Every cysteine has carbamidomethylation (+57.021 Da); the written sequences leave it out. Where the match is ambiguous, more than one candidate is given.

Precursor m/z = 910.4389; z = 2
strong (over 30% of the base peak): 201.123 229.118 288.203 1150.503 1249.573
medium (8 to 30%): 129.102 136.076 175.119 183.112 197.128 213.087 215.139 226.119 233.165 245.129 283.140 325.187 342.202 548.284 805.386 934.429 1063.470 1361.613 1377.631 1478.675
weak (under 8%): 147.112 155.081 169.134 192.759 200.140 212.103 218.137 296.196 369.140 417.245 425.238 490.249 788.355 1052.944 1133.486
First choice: DLLTQVSEEQEMELR (confidence 0.99)
Modifications: none; Molecular formula: C75H126N20O30S; Explained intensity: 74%; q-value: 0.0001; Precursor neutral mass: 1818.863 Da
Labelled peaks:
- y1 +R, 175.119
- y2 +L, 288.203
- y3 +E, 417.245
- y4 +M, 548.284
- y6 +QE, 805.386
- y7 +E, 934.429
- y8 +E, 1063.470
- y9 +S, 1150.503
- y10 +V, 1249.573
- y11 +Q, 1377.631
- y12 +T, 1478.675
- b2 +DL, 229.118
- b3 +L, 342.202
- y6-NH3, 788.355
- y9-NH3, 1133.486
- b4-H2O, 425.238
- a2, 201.123
- internal LT-H2O, 197.128
- internal LT, 215.139

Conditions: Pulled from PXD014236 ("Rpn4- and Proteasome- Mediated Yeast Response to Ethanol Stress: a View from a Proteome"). Sample organism: Saccharomyces cerevisiae. Sample conditions: medium: YPD. Protease used: trypsin. Analysis was carried out on Q Exactive HF.